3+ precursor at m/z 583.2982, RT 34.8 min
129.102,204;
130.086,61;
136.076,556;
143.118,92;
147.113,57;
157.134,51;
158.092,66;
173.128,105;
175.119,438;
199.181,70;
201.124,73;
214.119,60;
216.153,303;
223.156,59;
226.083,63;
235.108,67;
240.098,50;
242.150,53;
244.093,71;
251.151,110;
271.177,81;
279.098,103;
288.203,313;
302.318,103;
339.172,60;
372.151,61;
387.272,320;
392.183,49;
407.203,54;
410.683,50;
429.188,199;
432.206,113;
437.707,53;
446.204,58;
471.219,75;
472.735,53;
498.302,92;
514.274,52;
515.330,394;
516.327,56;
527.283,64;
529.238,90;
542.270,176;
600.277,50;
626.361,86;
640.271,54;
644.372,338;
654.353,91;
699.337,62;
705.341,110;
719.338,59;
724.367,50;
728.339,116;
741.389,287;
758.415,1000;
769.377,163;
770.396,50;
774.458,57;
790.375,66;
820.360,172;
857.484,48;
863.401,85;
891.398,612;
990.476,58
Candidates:
* YQHLYDAVNEQVLR	firm
Precursor mass error: +2.2 ppm; Intensity explained: 71%; Bonds covered: 11 of 13; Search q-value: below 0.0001; Source protein: SALP-1/ Assemblin/beta giardin family protein (QR46_1406, A0A132NY22); Position in protein: 107-120
Peak annotations:
y(1): 175.119
y(2): 288.203
y(3): 387.272
y(4): 515.330
y(5): 644.372
y(6): 758.415
y(7): 857.484
b(3): 429.188
b(4): 542.270
b(5): 705.341
b(6): 820.360
b(6)^2: 410.683
b(7): 891.398
b(7)^2: 446.204
b(8): 990.476
y(1)-NH3: 158.092
y(2)-NH3: 271.177
y(4)-NH3: 498.302
y(5)-H2O: 626.361
y(6)-NH3: 741.389
a(4): 514.274
a(7): 863.401
VN internal: 214.119
HL-CO internal: 223.156
NE-H2O internal: 226.083
NE internal: 244.093
HL internal: 251.151
YD internal: 279.098
NEQ internal: 372.151
LYD internal: 392.183
VNEQ internal: 471.219
HLYD internal: 529.238
immonium Y: 136.076

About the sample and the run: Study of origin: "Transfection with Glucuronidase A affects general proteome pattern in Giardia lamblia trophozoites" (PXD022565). Origin (species): Giardia duodenalis assemblage B. The sample: strain: WBC6; material: trophozoites; genotype: wild type (untransfected); medium: modified TYI-S-33. Peptides were produced with trypsin as the protease. The instrument in this experiment was Q Exactive HF; ions were fragmented by HCD.